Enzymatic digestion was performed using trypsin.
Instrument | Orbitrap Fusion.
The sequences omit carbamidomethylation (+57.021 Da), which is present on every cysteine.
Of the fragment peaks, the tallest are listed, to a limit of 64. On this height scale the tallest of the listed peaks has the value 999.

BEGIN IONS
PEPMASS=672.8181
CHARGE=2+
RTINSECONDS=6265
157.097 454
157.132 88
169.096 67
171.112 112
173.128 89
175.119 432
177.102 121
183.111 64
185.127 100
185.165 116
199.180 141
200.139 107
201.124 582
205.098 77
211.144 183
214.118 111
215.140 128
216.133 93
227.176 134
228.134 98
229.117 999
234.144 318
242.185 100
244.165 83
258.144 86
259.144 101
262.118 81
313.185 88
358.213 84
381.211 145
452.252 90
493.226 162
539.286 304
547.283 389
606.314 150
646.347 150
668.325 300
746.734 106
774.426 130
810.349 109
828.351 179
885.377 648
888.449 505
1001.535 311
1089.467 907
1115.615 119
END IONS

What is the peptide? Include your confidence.
GVVGFGCESAFSK
Confidence: 99%
Other possibilities: none

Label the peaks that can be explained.
mz,ion
234.144,y2
381.211,y3
452.252,y4
539.286,y5
668.325,y6
828.351,y7
885.377,y8
1089.467,y10
157.097,b2
313.185,b4
216.133,y2-H2O
810.349,y7-H2O
262.118,int GFG

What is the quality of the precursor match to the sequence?
Theoretical m/z = 672.8163, thus error = +2.7 ppm.